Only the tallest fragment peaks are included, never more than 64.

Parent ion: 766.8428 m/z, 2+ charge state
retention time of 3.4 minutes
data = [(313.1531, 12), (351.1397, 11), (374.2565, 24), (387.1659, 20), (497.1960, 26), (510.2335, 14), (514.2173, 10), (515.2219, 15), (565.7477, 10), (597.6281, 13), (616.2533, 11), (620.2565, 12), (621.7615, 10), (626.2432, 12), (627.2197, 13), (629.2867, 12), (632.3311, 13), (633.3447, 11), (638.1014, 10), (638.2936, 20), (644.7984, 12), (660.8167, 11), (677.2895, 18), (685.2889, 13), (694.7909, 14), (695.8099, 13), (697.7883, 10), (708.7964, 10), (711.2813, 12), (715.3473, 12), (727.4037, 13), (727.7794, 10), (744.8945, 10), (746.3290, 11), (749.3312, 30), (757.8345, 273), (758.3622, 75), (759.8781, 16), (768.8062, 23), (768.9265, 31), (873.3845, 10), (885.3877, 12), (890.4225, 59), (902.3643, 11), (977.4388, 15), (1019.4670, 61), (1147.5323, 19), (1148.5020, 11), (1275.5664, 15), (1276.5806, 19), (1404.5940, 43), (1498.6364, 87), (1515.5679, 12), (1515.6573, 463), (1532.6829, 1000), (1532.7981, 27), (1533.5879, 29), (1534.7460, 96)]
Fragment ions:
precursor 1532.6829
precursor-H2O++ 757.8345
y8 1019.4670
y7 890.4225
b4-NH3 497.1960
y3 374.2565
y10++ 638.2936
y9 1147.5323
y10 M+1 1276.5806
y10 1275.5664
y8++ 510.2335
y5 632.3311
b11-NH3++ 685.2889
y10-H2O++ 629.2867
b5-NH3 626.2432
y9-NH3++ 565.7477
y7-NH3 873.3845
b4 514.2173
Best hit: QEQQEEEEEARK - 0.90
Mods: none
Molecular formula: C60H97N19O28
Bond coverage: 6 of 11
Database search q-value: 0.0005
Protein's organism: Mus musculus
Measured neutral mass: 1531.671 Da
Residues whose order the peaks leave open: Q1-E2, A10-K12

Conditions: Taxon: Mus musculus. Sample details: material: sperm; genotype: wild type; extract: urea lysate, trypsin digest. Protease used: trypsin. Recorded on timsTOF Pro.